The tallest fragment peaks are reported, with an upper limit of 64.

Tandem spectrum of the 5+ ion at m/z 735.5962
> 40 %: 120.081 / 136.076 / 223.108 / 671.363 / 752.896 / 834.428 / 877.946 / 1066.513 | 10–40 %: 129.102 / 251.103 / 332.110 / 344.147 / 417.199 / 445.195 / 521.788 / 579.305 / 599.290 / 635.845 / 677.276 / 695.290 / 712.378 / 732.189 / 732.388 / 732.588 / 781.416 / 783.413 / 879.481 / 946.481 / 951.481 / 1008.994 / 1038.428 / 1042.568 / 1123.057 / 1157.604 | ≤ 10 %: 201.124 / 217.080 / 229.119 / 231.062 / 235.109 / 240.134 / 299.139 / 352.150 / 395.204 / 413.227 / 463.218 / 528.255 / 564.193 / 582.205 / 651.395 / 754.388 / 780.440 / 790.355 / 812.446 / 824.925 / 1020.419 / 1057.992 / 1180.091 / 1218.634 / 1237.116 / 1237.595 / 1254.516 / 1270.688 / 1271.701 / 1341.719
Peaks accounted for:
b2-H2O^2	120.081
Imm-Y	136.076
b2-NH3	240.134
internal VDE	344.147
y3	413.227
y4	528.255
y5	599.290
y6	712.378
precursor-NH3^5	732.189
precursor-NH3^5 13C	732.388
precursor-NH3^5 13C2	732.588
y13^2	781.416
y7	783.413
y14^2	824.925
y8	946.481
Peptide call: QKVAEKIGMDVDELDKLISPLEYIYAIADHTR - 0.90
Modified residues: none
Chemical formula: C164H265N41O52S
Monoisotopic mass: 3672.9073 Da
Error: +10.1 ppm
Explained intensity: 24%
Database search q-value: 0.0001
Source protein: Alanine--tRNA ligase (alaS, P61710)
Location: 301-332
Precursor neutral mass: 3672.945 Da
Stretches of unproven order: Q1-I18, P20-I24, H30-R32

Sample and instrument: Species in the dataset: Nitratidesulfovibrio vulgaris str. Hildenborough and Methanococcus maripaludis S2. Conditions of this sample: treatment: monoculture; material: whole cells; medium: CCMA medium, anaerobic, 37 °C; time: stationary phase. The protease here was trypsin. MS2 spectra: HCD, acquired on Orbitrap Exploris 480.